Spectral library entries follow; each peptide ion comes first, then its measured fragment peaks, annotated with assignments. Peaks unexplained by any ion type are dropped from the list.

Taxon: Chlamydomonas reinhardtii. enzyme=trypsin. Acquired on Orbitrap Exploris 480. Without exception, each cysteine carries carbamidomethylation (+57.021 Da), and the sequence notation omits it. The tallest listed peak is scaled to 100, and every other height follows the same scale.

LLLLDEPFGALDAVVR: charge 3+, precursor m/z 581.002
559.320 100 [y5+]
444.293 62 [y4+]
801.466 61 [y8+ isotope]
800.464 59 [y8+]
199.181 58 [a2+]
227.176 45 [b2+]
672.404 40 [y6+]
175.119 27 [y1+]
229.119 19 [internal LD]
340.260 18 [b3+]
1044.586 16 [y10+]
697.414 16 [b6+]
217.134 16 [internal PF-CO]
373.256 15 [y3+]
342.203 14 [internal LLD]
743.441 14 [y7+]
358.161 14 [internal LDE]
471.244 13 [internal LLDE]
947.536 12 [y9+]
274.188 12 [y2+]
245.077 9 [internal DE]
257.161 9 [y2-NH3+]
300.156 8 [internal ALD]
245.129 8 [internal PF]
302.151 6 [internal PFG]
522.796 6 [y10++]
568.371 6 [b5+]
286.141 5 [internal DAV]
201.124 5 [internal LD-CO]
373.189 5 [internal PFGA]
455.286 4 [internal LLLD]
Match confidence: confident, 99%

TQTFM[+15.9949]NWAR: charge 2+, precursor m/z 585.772
877.433 100 [y7-CH4SO+]
941.431 85 [y7+]
230.114 62 [b2+]
175.120 53 [y1+]
776.385 40 [y6-CH4SO+]
840.386 38 [y6+]
693.316 29 [y5+]
629.316 27 [y5-CH4SO+]
546.280 26 [y4+]
576.766 19 [prec-H2O++]
246.156 19 [y2+]
212.103 16 [b2-H2O+]
432.237 13 [y3+]
331.163 12 [b3+]
213.088 10 [b2-NH3+]
Match confidence: confident, 99%

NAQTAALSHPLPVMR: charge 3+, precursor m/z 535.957
712.420 100 [y6+]
175.120 46 [y1+]
158.093 39 [a2+]
936.511 28 [y8+]
502.282 27 [y4+]
186.088 24 [b2+]
849.477 18 [y7+]
647.366 15 [y12++ isotope]
646.868 15 [y12++]
211.145 13 [internal PL]
702.384 13 [y13-NH3++]
201.124 10 [internal LS]
244.130 9 [internal TAA]
425.242 9 [y7++]
183.151 9 [internal PL-CO]
173.093 9 [internal TA]
200.104 9 [internal AQ]
1049.601 8 [y9+]
225.099 8 [internal SH]
314.148 8 [b3+]
Match confidence: confident, 99%

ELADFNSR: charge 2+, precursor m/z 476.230
709.328 100 [y6+]
523.263 75 [y4+]
638.291 65 [y5+]
215.139 59 [a2+]
175.120 31 [y1+]
225.124 25 [b2-H2O+]
376.195 21 [y3+]
187.072 12 [internal AD]
262.152 11 [y2+]
243.135 10 [b2+]
159.077 8 [internal AD-CO]
506.238 7 [y4-NH3+]
692.308 7 [y6-NH3+]
158.093 7 [y1-NH3+]
411.190 6 [b4-H2O+]
691.321 6 [y6-H2O+]
621.267 6 [y5-NH3+]
Match confidence: confident, 99%